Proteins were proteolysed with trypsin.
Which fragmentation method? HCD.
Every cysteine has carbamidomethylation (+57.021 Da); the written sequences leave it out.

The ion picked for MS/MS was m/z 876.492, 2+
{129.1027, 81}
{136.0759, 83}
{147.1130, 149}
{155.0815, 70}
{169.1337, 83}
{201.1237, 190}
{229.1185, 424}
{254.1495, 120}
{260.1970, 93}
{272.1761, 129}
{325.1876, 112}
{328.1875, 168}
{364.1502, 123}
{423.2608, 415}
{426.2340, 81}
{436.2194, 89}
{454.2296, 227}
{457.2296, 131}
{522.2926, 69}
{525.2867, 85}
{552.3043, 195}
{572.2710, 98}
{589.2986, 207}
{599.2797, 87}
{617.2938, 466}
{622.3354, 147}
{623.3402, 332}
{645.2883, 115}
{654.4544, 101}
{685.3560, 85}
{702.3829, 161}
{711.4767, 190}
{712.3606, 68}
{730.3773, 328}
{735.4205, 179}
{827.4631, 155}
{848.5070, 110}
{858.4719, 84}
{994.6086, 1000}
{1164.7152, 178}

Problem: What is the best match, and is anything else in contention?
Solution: DLVEMGLPWGPALLIK, probability 0.99

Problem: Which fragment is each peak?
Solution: y1 +K (147.1130), y2 +I (260.1970), y6 (654.4544), y7 +G (711.4767), y9 +PW (994.6086), y11 +GL (1164.7152), b2 +DL (229.1185), b3 +V (328.1875), b4 +E (457.2296), b6 +MG (645.2883), y1-H2O (129.1027), a2 (201.1237), a6 (617.2938), internal PWGPAL (622.3354)

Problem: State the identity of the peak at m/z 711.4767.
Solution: It is y7 at m/z 711.4767: the last 7 residues (GPALLIK), charge 1+.

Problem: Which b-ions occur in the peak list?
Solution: b2, b3, b4 and b6.